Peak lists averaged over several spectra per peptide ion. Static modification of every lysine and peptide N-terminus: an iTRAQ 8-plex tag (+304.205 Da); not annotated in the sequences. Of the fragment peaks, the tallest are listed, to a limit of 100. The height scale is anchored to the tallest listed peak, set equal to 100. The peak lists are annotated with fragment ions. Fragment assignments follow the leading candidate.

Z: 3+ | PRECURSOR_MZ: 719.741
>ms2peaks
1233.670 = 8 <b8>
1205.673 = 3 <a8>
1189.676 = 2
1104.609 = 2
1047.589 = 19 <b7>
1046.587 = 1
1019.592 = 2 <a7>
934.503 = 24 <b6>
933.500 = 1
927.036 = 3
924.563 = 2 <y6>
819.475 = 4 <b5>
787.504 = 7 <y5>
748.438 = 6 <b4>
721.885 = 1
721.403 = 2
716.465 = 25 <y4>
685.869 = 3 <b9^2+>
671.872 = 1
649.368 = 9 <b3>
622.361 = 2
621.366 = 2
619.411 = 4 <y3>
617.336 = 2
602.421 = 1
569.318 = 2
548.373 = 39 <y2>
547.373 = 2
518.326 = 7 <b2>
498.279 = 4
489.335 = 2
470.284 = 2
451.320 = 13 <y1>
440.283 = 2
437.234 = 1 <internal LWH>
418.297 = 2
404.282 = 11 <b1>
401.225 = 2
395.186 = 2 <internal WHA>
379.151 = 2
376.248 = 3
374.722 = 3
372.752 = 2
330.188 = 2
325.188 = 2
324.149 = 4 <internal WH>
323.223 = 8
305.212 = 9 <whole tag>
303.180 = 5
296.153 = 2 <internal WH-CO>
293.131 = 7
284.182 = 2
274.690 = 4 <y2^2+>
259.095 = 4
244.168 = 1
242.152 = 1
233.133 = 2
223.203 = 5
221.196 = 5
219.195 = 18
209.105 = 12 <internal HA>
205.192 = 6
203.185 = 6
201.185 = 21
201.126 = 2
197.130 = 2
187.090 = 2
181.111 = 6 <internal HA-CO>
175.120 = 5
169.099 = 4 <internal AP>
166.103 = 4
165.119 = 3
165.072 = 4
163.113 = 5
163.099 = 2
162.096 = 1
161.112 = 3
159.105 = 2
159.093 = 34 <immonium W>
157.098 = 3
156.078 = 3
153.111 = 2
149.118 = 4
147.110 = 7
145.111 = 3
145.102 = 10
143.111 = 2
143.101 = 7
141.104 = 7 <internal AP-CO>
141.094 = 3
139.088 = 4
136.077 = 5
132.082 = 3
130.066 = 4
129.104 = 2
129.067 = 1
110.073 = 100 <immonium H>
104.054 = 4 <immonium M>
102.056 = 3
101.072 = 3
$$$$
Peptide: VNMVADLWHAPAPK
P(correct): 99%
Monoisotopic mass: 2156.2026 Da
Cleavages seen: 13 of 13
Order not fixed by the main ion series: none

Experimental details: Organism: Escherichia coli. The peptide ions were fragmented by HCD.